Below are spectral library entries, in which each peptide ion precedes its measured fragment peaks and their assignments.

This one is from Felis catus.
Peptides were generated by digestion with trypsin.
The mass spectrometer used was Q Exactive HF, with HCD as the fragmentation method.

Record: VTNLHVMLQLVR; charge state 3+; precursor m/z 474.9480
    69.071 Th / 4
    70.066 Th / 15
    72.082 Th / 100 <Imm-V>
    74.061 Th / 10 <Imm-T>
    84.045 Th / 11 <Imm-Q-NH3>
    84.081 Th / 9
    86.097 Th / 77 <Imm-L/I>
    101.072 Th / 6 <Imm-Q>
    102.055 Th / 5
    104.053 Th / 7 <Imm-M>
    110.072 Th / 49 <Imm-H>
    120.081 Th / 31
    128.107 Th / 9
    129.066 Th / 4
    129.103 Th / 13
    130.065 Th / 12
    136.076 Th / 15
    147.113 Th / 5
    158.093 Th / 7 <y1-NH3>
    159.092 Th / 6
    170.060 Th / 5
    173.129 Th / 11 <a2>
    175.119 Th / 23 <y1>
    199.181 Th / 4
    200.139 Th / 4
    201.123 Th / 9 <b2>
    209.140 Th / 9 <int. HV-CO>
    216.098 Th / 11 <int. TN>
    237.135 Th / 6 <int. HV>
    251.150 Th / 6 <int. LH>
    302.099 Th / 6
    365.193 Th / 6 <int. NLH>
    385.257 Th / 5
    387.270 Th / 5 <y3>
    466.239 Th / 4 <int. TNLH>
    498.296 Th / 9 <y8++>
    515.326 Th / 5 <y4>
    628.416 Th / 6 <y5>
    759.456 Th / 17 <y6>
    858.522 Th / 13 <y7>
Reliability: 99%

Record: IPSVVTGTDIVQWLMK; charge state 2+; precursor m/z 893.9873
    129.103 Th / 34 <y1-H2O>
    136.076 Th / 25
    147.113 Th / 23 <y1>
    159.092 Th / 44 <Imm-W>
    167.082 Th / 26
    175.119 Th / 23
    183.150 Th / 31 <a2>
    185.092 Th / 41
    199.181 Th / 16
    201.123 Th / 17
    211.144 Th / 36 <b2>
    217.134 Th / 33
    233.165 Th / 13
    235.108 Th / 66
    245.129 Th / 37
    253.093 Th / 22
    263.103 Th / 100
    266.150 Th / 48 <int. PSV-H2O>
    272.173 Th / 17
    278.154 Th / 24 <y2>
    280.166 Th / 22 <b3-H2O>
    284.161 Th / 61 <int. PSV>
    298.177 Th / 34 <b3>
    355.235 Th / 16
    369.251 Th / 18 <a4>
    376.187 Th / 29
    379.236 Th / 15 <b4-H2O>
    383.229 Th / 33 <int. PSVV>
    391.241 Th / 14 <y3>
    397.247 Th / 17 <b4>
    577.319 Th / 26 <y4>
    616.826 Th / 15
    705.377 Th / 17 <y5>
    788.386 Th / 23
    816.489 Th / 17
    1096.031 Th / 26
    1190.623 Th / 26 <y10>
    1243.626 Th / 18
    1291.672 Th / 33 <y11>
    1390.742 Th / 20 <y12>
Reliability: 99%